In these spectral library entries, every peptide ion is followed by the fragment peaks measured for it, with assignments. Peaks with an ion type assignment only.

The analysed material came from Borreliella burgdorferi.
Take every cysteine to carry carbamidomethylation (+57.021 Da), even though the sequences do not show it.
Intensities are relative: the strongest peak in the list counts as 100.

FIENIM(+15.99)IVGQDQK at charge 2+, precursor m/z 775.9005
101.071 (7) "immonium Q", 102.055 (11) "immonium E", 120.081 (63) "immonium F", 129.102 (57) "y1-H2O", 130.086 (17) "y1-NH3",
147.113 (25) "y1", 200.140 (7) "int(NI-CO)", 226.082 (8) "int(EN-H2O)", 228.134 (11) "int(NI)", 233.165 (100) "a2",
244.093 (19) "int(EN)", 258.145 (21) "y2-NH3", 261.126 (11) "int(IM(+15.99))", 261.160 (37) "b2", 275.172 (19) "y2",
339.166 (9) "int(IEN-H2O)", 357.177 (8) "int(IEN)", 373.172 (7) "y3-NH3", 390.200 (27) "b3", 459.225 (9) "y8-NH3++",
501.230 (9) "y4-NH3", 504.247 (12) "b4", 518.259 (8) "y4", 558.255 (8) "y5-NH3", 575.279 (74) "y5",
617.330 (14) "b5", 674.348 (46) "y6", 764.367 (8) "b6", 787.432 (40) "y7", 870.468 (47) "y8-CH4SO",
934.467 (45) "y8", 983.555 (10) "y9-CH4SO", 1047.556 (11) "y9", 1097.595 (16) "y10-CH4SO", 1161.594 (16) "b10",
1226.637 (22) "y11-CH4SO", 1290.634 (21) "y11"
How sure: 99%

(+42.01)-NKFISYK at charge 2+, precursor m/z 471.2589
84.081 (20) "immonium K-NH3", 86.097 (73) "immonium L/I", 120.081 (28) "immonium F", 129.103 (60) "y1-H2O", 130.087 (13) "y1-NH3",
136.076 (12) "immonium Y", 147.113 (29) "y1", 257.161 (64) "a2", 268.130 (5) "b2-NH3", 285.156 (10) "b2",
292.166 (4) "y2-H2O", 310.177 (29) "y2", 330.182 (11) "int(FIS-H2O)", 348.193 (12) "int(FIS)", 397.209 (60) "y3",
510.293 (38) "y4", 657.362 (100) "y5"
How sure: 99%

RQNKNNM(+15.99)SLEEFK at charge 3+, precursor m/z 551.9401
102.055 (12) "immonium E", 120.081 (19) "immonium F", 129.102 (100) "y1-H2O", 130.086 (17) "y1-NH3", 147.113 (33) "y1",
276.171 (11) "y2-H2O", 294.182 (20) "y2", 399.210 (6) "b3", 527.305 (8) "b4", 530.607 (9) "p-CH4SO+++",
530.941 (15) "p-CH4SO+++ M+1", 534.260 (9) "y4-H2O", 624.323 (5) "b5-NH3", 665.356 (6) "y5", 752.383 (13) "y6",
835.419 (5) "y7-CH4SO"
How sure: 99%

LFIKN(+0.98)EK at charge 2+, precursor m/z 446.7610
84.045 (15) "immonium E-H2O", 84.081 (21) "immonium K-NH3", 86.097 (100) "immonium L/I", 102.055 (10) "immonium E", 120.081 (9) "immonium F",
129.103 (25) "y1-H2O", 130.087 (12) "y1-NH3", 147.113 (17) "y1", 233.165 (12) "a2", 258.145 (7) "y2-H2O",
261.160 (5) "b2", 276.156 (6) "y2", 391.184 (6) "y3", 504.282 (3) "int(FIKN(+0.98))", 519.279 (7) "y4",
632.363 (12) "y5", 779.431 (9) "y6"
How sure: 99%